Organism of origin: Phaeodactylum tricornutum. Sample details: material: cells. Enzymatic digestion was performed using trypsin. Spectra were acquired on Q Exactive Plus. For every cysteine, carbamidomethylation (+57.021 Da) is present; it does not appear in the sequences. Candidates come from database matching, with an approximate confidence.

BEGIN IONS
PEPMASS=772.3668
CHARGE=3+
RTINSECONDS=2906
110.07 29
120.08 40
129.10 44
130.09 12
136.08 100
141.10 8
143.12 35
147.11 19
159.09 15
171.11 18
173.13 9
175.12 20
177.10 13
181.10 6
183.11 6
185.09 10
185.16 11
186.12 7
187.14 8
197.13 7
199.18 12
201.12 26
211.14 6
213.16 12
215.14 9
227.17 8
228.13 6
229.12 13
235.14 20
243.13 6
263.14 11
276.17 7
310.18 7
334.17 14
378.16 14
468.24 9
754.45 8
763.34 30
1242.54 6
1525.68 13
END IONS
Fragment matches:
ion	m/z
y1-H2O	129.10
y1-NH3	130.09
immonium Y	136.08
a2	143.12
y1	147.11
b2	171.11
PS internal	185.09
DL-CO internal	201.12
LE-CO internal	215.14
DL internal	229.12
VY-CO internal	235.14
LE internal	243.13
VY internal	263.14
y2	310.18
b3	334.17
YVD internal	378.16
y4	468.24
y13++	763.34
y10	1242.54
y13	1525.68
Possible peptides:
1) AVYVDLEPSVCDEVRN(+0.98)GTYK: 0.85
Elemental formula: C100H155N25O36S
Precursor mass error: -0.1 ppm
Matched intensity: 64%
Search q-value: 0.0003
Source protein: Tubulin alpha chain (Q5G916)
Location: 65-84
Protein's organism: Phaeodactylum tricornutum
Precursor neutral mass: 2314.079 Da